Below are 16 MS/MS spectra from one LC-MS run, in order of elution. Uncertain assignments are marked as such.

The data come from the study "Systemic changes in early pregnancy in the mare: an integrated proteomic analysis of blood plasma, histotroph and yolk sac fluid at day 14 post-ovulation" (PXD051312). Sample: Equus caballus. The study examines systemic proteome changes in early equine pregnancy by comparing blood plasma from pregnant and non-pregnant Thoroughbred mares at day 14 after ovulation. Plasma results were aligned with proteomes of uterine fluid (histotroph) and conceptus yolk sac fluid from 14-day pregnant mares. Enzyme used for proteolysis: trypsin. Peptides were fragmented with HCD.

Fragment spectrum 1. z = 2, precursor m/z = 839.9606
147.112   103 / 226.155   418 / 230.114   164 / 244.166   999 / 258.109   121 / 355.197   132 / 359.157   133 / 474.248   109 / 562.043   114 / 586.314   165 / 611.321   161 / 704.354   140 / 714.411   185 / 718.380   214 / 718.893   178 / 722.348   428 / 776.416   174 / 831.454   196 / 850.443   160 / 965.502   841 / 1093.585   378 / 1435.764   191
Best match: KTQEVKPKEHTEPK (prob. 90%)
Molecular formula: C73H123N21O24 | Organism: Equus caballus | Precursor neutral mass: 1677.907 Da | Residues the ladder does not order: K1-V5, P7-E9, T11-E12
Peaks accounted for:
147.112 y1
226.155 y2-H2O
230.114 int. TQ
244.166 y2
258.109 int. QE
355.197 y3-H2O
359.157 int. TQE
474.248 y4
586.314 b5
611.321 y5
714.411 b6
718.380 b12++
722.348 y6-H2O
831.454 p-NH3++
850.443 y7-H2O
965.502 y8
1093.585 y9
1435.764 b12

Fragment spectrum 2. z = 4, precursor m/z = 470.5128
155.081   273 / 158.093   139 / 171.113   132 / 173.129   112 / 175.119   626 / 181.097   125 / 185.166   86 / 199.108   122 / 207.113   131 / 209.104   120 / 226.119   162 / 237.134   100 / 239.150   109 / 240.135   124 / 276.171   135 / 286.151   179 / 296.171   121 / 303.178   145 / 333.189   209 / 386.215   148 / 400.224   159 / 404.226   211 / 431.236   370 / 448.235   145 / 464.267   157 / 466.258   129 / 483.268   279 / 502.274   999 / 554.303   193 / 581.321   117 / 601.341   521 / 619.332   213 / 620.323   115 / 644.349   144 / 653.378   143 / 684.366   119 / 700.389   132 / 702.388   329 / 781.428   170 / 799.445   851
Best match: GPQKAHVSFKPTVAQQR (prob. 99%)
Molecular formula: C83H135N27O23 | Organism: Equus caballus | Precursor neutral mass: 1878.022 Da | Residues the ladder does not order: G1-P2, Q3-H6, S8-F9
Peaks accounted for:
155.081 b2
158.093 y1-NH3
171.113 int. VA
175.119 y1
181.097 int. PT-H2O
199.108 int. PT
207.113 b6+++
209.104 int. AH
226.119 int. PQ
237.134 int. HV
240.135 b7+++
276.171 int. FK
286.151 y2-NH3
303.178 y2
400.224 y7++
431.236 y3
464.267 y8++
466.258 p-NH3++++
502.274 y4
581.321 y10++
601.341 y5
619.332 b6
700.389 b7-H2O
702.388 y6
781.428 y7-H2O
799.445 y7

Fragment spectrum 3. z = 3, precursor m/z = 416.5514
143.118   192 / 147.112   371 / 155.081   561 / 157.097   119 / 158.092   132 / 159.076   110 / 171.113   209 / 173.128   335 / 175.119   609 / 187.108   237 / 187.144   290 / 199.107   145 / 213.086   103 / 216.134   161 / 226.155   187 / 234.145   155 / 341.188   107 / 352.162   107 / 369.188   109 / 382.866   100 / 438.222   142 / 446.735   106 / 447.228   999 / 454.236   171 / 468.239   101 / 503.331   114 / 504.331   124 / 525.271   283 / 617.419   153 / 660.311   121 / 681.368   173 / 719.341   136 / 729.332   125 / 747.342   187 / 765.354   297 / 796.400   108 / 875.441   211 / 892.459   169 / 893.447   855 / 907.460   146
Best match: TPREAEKMASK (prob. 45%)
Precursor neutral mass: 1246.632 Da
Peaks accounted for:
147.112 y1
171.113 a2
199.107 b2
216.134 y2-H2O
234.145 y2
382.866 y10+++
438.222 y8-H2O++
447.228 y8++
525.271 y9++
875.441 y8-H2O
893.447 y8

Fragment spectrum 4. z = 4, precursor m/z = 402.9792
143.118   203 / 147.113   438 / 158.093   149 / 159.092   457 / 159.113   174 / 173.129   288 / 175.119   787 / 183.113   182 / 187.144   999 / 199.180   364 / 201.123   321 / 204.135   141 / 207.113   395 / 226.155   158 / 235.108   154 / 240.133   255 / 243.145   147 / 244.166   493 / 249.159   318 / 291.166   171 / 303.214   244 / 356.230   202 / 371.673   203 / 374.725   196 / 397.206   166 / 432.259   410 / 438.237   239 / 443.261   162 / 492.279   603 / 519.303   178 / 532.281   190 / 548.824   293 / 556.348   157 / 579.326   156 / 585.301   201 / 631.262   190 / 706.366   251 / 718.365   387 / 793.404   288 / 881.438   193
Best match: NKIISIFSGTEKGSK (prob. 98%)
Molecular formula: C71H121N19O23 | Organism: Equus caballus | Precursor neutral mass: 1607.888 Da | Residues the ladder does not order: N1-K2, I4-S5, I6-F7, G9-K12, G13-S14
Peaks accounted for:
147.113 y1
226.155 b4-H2O++
243.145 b2
291.166 y3
356.230 b3
397.206 y8++
443.261 b8-H2O++
556.348 b5
706.366 y7
793.404 y8

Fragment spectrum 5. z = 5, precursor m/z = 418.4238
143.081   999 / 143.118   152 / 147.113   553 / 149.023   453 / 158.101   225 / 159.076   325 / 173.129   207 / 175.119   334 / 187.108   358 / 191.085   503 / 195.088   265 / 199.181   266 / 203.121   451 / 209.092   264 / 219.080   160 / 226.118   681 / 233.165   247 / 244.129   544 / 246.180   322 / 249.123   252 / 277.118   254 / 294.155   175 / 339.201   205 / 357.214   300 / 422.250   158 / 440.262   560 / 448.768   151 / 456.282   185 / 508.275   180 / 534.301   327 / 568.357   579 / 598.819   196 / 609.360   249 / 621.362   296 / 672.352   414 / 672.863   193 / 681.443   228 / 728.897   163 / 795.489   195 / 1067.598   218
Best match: ASMVDKIFEGNTNIKGHVK (prob. 99%)
Molecular formula: C91H150N26O28S | Organism: Equus caballus | Precursor neutral mass: 2087.083 Da | Residues the ladder does not order: A1-S2, M3-K6, G10-N11, G16-H17
Peaks accounted for:
147.113 y1
159.076 b2
246.180 y2
294.155 int. GHV
357.214 int. DKI
422.250 y4-H2O
440.262 y4
448.768 y8++
456.282 int. VDKI
534.301 y10++
568.357 y5
598.819 y11++
672.352 y12++
681.443 y6
728.897 y13++
795.489 y7
1067.598 y10

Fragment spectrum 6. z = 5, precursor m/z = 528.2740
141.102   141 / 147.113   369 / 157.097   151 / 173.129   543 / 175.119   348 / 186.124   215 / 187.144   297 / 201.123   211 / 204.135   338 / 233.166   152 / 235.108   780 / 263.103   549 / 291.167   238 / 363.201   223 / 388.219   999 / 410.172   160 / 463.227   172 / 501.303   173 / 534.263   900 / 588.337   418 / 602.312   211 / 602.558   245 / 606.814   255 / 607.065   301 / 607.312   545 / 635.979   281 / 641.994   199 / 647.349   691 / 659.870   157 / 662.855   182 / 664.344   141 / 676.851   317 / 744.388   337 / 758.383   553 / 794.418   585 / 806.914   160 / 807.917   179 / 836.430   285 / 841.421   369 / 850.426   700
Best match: GGVSITDRPSRYIYYPSHSLPSGK (prob. 90%)
Molecular formula: C118H181N33O36 | Organism: Equus caballus | Precursor neutral mass: 2636.334 Da | Residues the ladder does not order: G1-S17
Peaks accounted for:
147.113 y1
186.124 a3
204.135 y2
291.167 y3
363.201 y7++
388.219 y4
501.303 y5
588.337 y6
794.418 y8-H2O
Looks chimeric with: DFFLANSSR, charge 2, m/z 528.76; its peaks: y1 175.119, b2 263.103, b3 410.172, y4 463.227, y5 534.263, y6 647.349

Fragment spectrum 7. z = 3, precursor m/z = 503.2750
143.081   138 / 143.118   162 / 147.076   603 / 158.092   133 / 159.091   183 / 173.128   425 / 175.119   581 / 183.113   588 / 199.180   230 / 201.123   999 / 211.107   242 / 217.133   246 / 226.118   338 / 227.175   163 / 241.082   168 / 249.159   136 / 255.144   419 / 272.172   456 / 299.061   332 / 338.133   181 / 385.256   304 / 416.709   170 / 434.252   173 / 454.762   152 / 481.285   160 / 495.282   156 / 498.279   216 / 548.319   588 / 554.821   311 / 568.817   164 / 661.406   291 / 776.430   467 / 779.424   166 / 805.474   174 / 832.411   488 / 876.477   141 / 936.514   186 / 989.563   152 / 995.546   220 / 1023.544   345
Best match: ISMKIRPYFPQQ (prob. 90%)
Molecular formula: C70H110N18O17S | Organism: Equus caballus | Precursor neutral mass: 1506.803 Da | Residues the ladder does not order: I1-S2, M3-Y8, P10-Q11
Peaks accounted for:
147.076 y1
173.128 a2
183.113 b2-H2O
201.123 b2
495.282 b8++
568.817 b9++
989.563 b8

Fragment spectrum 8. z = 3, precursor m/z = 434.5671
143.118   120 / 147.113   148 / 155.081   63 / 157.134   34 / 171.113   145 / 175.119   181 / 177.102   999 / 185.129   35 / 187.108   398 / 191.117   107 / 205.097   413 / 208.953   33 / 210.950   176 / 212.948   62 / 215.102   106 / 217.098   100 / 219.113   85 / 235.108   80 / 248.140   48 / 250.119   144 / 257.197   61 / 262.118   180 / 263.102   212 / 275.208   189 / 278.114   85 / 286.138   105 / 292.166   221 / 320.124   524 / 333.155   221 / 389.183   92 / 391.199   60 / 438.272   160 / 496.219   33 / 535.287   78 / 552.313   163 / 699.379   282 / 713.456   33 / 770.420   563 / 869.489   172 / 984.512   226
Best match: IGFDVAFNYKK (prob. 99%)
Molecular formula: C63H92N14O16 | Organism: Equus caballus | Precursor neutral mass: 1300.679 Da | Residues the ladder does not order: I1-G2
Peaks accounted for:
143.118 a2
147.113 y1
171.113 b2
257.197 y2-H2O
275.208 y2
286.138 int. DVA
320.124 int. GFD
333.155 int. AFN
438.272 y3
496.219 int. AFNY
535.287 y4-NH3
552.313 y4
699.379 y5
770.420 y6
869.489 y7
984.512 y8

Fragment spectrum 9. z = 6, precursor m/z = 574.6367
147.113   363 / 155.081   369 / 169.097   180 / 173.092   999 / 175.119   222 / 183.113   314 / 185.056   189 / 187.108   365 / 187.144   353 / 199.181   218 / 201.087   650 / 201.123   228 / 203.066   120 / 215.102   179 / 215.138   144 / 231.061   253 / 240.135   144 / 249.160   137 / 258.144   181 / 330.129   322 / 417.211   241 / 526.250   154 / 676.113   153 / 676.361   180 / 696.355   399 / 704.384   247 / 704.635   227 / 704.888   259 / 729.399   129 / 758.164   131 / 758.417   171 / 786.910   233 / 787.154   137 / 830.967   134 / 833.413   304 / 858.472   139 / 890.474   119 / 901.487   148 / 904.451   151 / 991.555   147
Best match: AEVDDVIQVRFKNLASRPYSLHAHGLSYEK (prob. 60%)
Precursor neutral mass: 3441.777 Da
Peaks accounted for:
147.113 y1
173.092 a2
201.087 b2
258.144 y2-H2O
330.129 int. VDD
417.211 y7++
526.250 y4
696.355 y6
833.413 y7
904.451 y8

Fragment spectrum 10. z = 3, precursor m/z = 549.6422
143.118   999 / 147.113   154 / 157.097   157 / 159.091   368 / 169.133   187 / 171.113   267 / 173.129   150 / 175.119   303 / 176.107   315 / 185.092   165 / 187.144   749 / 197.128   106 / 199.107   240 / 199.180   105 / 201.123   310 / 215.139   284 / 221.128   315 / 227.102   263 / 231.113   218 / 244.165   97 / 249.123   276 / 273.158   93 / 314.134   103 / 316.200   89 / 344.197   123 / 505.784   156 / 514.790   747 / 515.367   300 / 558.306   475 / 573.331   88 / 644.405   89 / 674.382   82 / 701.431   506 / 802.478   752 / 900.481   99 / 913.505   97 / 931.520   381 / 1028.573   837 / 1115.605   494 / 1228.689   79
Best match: GLFTISPETGEIRVK (prob. 99%)
Molecular formula: C74H123N19O23 | Organism: Equus caballus | Precursor neutral mass: 1645.905 Da | Residues the ladder does not order: G1-L2, F3-T4, I12-V14
Peaks accounted for:
143.118 a2
147.113 y1
157.097 int. SP-CO
171.113 b2
173.129 int. IS-CO
185.092 int. SP
187.144 int. TI-CO
197.128 int. TI-H2O
199.107 int. PE-CO
201.123 int. IS
215.139 int. TI
221.128 int. FT-CO
227.102 int. PE
231.113 int. FT-H2O
249.123 int. FT
314.134 int. SPE
505.784 y9-H2O++
514.790 y9++
515.367 y4
558.306 y10++
644.405 y5
701.431 y6
802.478 y7
913.505 y8-H2O
931.520 y8
1028.573 y9
1115.605 y10
1228.689 y11

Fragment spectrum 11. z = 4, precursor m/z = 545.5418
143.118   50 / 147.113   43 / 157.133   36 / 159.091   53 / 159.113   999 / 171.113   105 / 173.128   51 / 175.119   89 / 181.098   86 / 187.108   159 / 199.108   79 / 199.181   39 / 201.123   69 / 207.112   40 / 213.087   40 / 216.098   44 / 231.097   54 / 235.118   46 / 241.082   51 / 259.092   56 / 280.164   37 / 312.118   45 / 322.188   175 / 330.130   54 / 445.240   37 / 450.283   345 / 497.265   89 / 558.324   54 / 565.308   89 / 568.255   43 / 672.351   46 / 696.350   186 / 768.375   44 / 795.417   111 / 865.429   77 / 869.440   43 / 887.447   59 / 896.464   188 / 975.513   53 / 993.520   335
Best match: SVEEALKTSQLPTVMDFRK (prob. 90%)
Molecular formula: C95H159N25O31S | Organism: Equus caballus | Precursor neutral mass: 2178.138 Da | Residues the ladder does not order: S1-V2, E3-L11, F17-R18
Peaks accounted for:
147.113 y1
159.113 a2
171.113 int. PT-CO
173.128 int. TV-CO
181.098 int. PT-H2O
187.108 b2
199.108 int. PT
201.123 int. TV
216.098 int. SQ
231.097 int. EE-CO
241.082 int. EE-H2O
259.092 int. EE
312.118 int. EEA-H2O
330.130 int. EEA
445.240 int. KTSQ
450.283 y3
497.265 y8++
565.308 y4
696.350 y5
795.417 y6
865.429 b16++
896.464 y7
975.513 y8-H2O
993.520 y8

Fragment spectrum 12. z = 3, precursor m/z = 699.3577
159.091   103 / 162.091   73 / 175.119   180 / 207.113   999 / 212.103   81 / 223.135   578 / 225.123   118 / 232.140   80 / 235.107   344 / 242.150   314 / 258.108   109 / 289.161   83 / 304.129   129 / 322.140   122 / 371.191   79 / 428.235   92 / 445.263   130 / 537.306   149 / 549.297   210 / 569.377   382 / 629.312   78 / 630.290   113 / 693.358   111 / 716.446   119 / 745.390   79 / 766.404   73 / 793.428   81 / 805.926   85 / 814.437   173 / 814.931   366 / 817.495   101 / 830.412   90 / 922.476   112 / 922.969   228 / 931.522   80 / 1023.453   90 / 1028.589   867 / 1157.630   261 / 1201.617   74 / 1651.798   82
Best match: SFSEPFGRDLLSISDGRGR (prob. 90%)
Molecular formula: C90H142N28O30 | Organism: Equus caballus | Precursor neutral mass: 2095.051 Da | Residues the ladder does not order: S1-F2, E4-D9, L10-D15, G16-R17
Peaks accounted for:
175.119 y1
207.113 a2
223.135 y4++
232.140 y2
235.107 b2
304.129 b3-H2O
322.140 b3
428.235 y4-NH3
445.263 y4
537.306 y10++
629.312 y6-H2O
630.290 y6-NH3
693.358 p-H2O+++
766.404 y14-NH3++
814.437 y15-H2O++
814.931 y15-NH3++
830.412 y8-NH3
922.476 y17-H2O++
922.969 y17-NH3++
1023.453 b9
1651.798 b15
Looks chimeric with: IQEPNTFPAILR, charge 2, m/z 699.89; its peaks: b2 242.150, b3 371.191, y5 569.377, y6 716.446, y7 817.495, y9 1028.589, y10 1157.630

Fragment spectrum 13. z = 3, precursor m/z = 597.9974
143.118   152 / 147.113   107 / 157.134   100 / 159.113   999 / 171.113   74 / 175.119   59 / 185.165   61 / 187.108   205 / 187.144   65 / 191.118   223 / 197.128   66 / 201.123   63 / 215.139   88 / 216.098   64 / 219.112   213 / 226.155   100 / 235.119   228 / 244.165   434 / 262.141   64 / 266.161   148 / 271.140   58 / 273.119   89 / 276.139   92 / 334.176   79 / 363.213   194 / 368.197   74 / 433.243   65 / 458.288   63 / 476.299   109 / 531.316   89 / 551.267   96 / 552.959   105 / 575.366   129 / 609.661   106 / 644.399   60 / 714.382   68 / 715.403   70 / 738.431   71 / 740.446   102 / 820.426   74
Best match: SVFALTNGVYPHKLVF (prob. 60%)
Precursor neutral mass: 1790.970 Da
Peaks accounted for:
159.113 a2
187.108 b2
271.140 int. NGV
273.119 int. TNG
334.176 b3
363.213 int. PHK
433.243 int. FALT
476.299 int. PHKL
575.366 int. PHKLV
740.446 y6

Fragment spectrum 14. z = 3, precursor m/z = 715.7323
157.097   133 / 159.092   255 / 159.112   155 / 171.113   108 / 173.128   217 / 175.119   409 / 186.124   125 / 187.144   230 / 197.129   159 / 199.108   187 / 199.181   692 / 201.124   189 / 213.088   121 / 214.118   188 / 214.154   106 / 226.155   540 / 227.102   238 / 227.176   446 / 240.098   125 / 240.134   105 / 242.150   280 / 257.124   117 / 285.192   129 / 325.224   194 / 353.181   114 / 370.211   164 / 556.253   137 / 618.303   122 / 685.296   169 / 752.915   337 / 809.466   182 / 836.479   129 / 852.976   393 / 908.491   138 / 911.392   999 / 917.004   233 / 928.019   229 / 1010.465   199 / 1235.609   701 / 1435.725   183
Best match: VGGVQSLGGTGALRIGAEFLSR (prob. 90%)
Molecular formula: C93H157N29O29 | Precursor neutral mass: 2144.175 Da | Residues the ladder does not order: V1-G2, G8-S21
Peaks accounted for:
157.097 b2
175.119 y1
186.124 a3
214.118 b3
242.150 int. GAL
353.181 y6-NH3++
752.915 y15++
809.466 y16++
852.976 y17++
908.491 y18-NH3++
917.004 y18++
Looks chimeric with: LLLQQISLPKVPEEYSMR, charge 3, m/z 715.40; its peaks: b2 227.176, y4 556.253, y5 685.296, y7 911.392, y8 1010.465, y10 1235.609, y12 1435.725

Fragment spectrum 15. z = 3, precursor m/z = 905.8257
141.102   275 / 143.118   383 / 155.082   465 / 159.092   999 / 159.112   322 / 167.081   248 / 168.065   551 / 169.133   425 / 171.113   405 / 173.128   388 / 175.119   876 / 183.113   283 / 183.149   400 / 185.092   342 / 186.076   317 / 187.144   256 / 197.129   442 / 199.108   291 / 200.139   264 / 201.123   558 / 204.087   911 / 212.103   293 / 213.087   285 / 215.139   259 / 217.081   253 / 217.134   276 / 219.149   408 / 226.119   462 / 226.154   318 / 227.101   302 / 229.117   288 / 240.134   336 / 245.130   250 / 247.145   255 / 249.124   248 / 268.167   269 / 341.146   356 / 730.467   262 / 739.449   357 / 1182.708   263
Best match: VFSPGADLSELSAVASNLQVSKVLQR (prob. 60%)
Precursor neutral mass: 2714.455 Da
Peaks accounted for:
175.119 y1
219.149 a2
247.145 b2
730.467 y6

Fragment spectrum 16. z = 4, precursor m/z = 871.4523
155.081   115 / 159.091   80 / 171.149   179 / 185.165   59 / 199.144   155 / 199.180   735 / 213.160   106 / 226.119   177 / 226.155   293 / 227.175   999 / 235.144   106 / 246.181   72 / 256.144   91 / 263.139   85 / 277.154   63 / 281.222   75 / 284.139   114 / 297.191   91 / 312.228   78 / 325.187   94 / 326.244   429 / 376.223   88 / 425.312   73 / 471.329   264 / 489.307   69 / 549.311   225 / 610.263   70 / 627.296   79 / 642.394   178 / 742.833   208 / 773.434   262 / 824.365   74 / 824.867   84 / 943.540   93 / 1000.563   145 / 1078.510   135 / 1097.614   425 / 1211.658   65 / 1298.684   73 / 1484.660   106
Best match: LLVVYPWTQRFFDSFGDLSNPGAVMGNPKVK (prob. 90%)
Molecular formula: C163H244N40O43S | Organism: Equus caballus | Precursor neutral mass: 3481.780 Da | Residues the ladder does not order: Y5-L18, A23-V24, G26-N27, P28-K29, V30-K31
Peaks accounted for:
155.081 int. PG
159.091 Imm-W
171.149 int. VV-CO
185.165 int. LV-CO
199.144 int. VV
199.180 a2
213.160 int. LV
226.119 int. PGA
226.155 int. PK
227.175 b2
235.144 int. VY-CO
246.181 y2
256.144 int. PW-CO
263.139 int. VY
284.139 int. PW
312.228 int. LVV
325.187 int. PGAV
326.244 b3
425.312 b4
471.329 y4
549.311 y11++
642.394 y6
773.434 y7
943.540 y9
1000.563 y10
1097.614 y11
1211.658 y12
1298.684 y13